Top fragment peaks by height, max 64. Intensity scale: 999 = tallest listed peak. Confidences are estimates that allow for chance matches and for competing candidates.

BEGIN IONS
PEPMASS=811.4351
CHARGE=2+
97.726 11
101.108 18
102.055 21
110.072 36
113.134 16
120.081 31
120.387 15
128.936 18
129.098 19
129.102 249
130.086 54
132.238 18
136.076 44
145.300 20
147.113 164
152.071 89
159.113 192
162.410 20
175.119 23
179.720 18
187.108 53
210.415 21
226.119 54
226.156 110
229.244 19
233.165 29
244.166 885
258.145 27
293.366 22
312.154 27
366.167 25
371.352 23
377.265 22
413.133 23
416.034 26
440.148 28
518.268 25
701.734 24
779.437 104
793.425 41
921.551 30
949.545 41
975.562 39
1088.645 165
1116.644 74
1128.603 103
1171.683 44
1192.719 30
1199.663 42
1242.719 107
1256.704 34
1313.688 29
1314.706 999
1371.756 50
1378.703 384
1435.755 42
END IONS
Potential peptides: unidentified
Precursor neutral mass: 1620.856 Da

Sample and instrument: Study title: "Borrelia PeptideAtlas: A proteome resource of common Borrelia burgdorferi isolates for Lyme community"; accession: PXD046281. Material from Borreliella burgdorferi was analysed. Sample details: run type: fraction series; strain: B31-5A4; extract: total proteome, high pH reversed-phase fractionation; fraction: fraction 10.